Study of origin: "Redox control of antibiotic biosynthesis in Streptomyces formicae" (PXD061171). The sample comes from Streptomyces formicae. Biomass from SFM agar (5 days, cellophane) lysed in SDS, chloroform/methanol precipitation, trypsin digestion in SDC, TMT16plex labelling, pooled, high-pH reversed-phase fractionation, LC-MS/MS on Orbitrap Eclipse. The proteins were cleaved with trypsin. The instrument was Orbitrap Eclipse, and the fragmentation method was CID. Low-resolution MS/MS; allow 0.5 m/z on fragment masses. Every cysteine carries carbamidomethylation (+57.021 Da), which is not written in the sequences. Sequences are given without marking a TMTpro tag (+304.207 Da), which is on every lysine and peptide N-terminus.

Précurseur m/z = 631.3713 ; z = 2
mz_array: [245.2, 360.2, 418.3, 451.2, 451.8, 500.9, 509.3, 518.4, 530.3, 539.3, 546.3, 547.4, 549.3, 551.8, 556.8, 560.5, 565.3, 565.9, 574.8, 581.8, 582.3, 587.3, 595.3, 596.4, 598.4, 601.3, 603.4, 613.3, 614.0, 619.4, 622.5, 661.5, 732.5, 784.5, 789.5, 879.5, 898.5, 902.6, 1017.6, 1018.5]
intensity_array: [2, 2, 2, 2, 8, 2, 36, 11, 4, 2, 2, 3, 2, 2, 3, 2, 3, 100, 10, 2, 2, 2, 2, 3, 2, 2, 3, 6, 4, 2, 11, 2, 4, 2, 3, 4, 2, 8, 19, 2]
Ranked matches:
1. LENAGLDLL - confident
Modified residues: only the fixed ones
Elemental formula: C50[13C]7H97N11[15N]2O18
Theoretical neutral mass: 1260.7250 Da
Error: +2.4 ppm
Matched intensity: 20%
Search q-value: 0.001
Precursor neutral mass: 1260.728 Da
Peptide ends: one end was not made by the enzyme
Peak labels: y5 at 530.3; b2 at 547.4; precursor-H2O^2 at 622.5; b3 at 661.5; b4 at 732.5; b5 at 789.5; b6 at 902.6; b7 at 1017.6; b7 M+1 at 1018.5